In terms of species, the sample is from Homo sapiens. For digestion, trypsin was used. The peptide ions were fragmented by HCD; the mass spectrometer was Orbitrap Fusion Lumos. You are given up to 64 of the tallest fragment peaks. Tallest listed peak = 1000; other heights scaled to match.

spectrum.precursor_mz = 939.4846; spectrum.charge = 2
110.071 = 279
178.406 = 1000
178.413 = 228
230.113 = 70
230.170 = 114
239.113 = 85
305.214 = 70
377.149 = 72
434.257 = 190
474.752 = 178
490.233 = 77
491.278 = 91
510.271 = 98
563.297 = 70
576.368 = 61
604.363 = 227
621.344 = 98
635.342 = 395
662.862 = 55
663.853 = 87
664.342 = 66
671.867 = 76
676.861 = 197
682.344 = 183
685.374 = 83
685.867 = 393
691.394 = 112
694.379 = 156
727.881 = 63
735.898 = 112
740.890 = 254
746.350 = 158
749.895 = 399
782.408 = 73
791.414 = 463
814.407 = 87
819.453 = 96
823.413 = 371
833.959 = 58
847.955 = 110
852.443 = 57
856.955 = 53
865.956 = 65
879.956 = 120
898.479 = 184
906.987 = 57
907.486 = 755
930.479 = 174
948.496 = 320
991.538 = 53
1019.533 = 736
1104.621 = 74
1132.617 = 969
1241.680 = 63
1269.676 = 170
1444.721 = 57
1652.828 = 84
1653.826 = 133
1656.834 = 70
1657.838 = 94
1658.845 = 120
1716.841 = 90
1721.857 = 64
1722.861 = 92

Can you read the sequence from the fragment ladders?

The precursor's neutral mass is 1876.955 Da, given m/z 939.4846 and charge 2+.

Reading from the C-terminal end, the y series starts at water plus a proton (19.018):
y 746.350: +727.332 = a gap that this step does not resolve
y 930.479: +184.129 = maybe A + L/I; order not shown
y 1444.721: +514.242 = a gap that this step does not resolve
From the end of the y ladder to the whole peptide (MH+): 433.24 = E with the terminal +304.21

Stepping through the b ions from the N-terminus, beginning from a proton (1.007):
b1 434.257: +433.250 = E with the terminal +304.21
b2 491.278: +57.021 = G
b3 604.363: +113.085 = L/I
b4 691.394: +87.031 = S
b5 819.453: +128.059 = Q
b6 948.496: +129.043 = E
b7 1019.533: +71.037 = A
b8 1132.617: +113.084 = L/I
b9 1269.676: +137.059 = H
MH+ minus water minus the last b ion: 590.28 = a gap that this step does not resolve

What the steps support is (tmtpro)-EGLSQEALH[gap 590.28]; they leave the rest open. Each L may be isoleucine.

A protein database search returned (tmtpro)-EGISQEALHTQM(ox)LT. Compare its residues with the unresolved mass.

590.28 = TQM(ox)LT (calculated 590.273)
Whole peptide: calculated 1876.953 Da, measured 1876.955.

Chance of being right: 99%
Labelled peaks: 110.071 imm(H), 230.113 int. TQ, 239.113 int. HT, 305.214 whole tag, 377.149 int. TQM(ox), 434.257 b1, 490.233 y4-H2O, 491.278 b2, 576.368 a3, 604.363 b3, 635.342 b9++, 676.861 b10-H2O++, 685.867 b10++, 691.394 b4, 740.890 b11-H2O++, 746.350 y6, 749.895 b11++, 814.407 b12-H2O++, 819.453 b5, 823.413 b12++, 879.956 b13++, 907.486 p-CH4SO++, 930.479 y8, 948.496 b6, 991.538 a7, 1019.533 b7, 1104.621 a8, 1132.617 b8, 1241.680 a9, 1269.676 b9, 1444.721 y13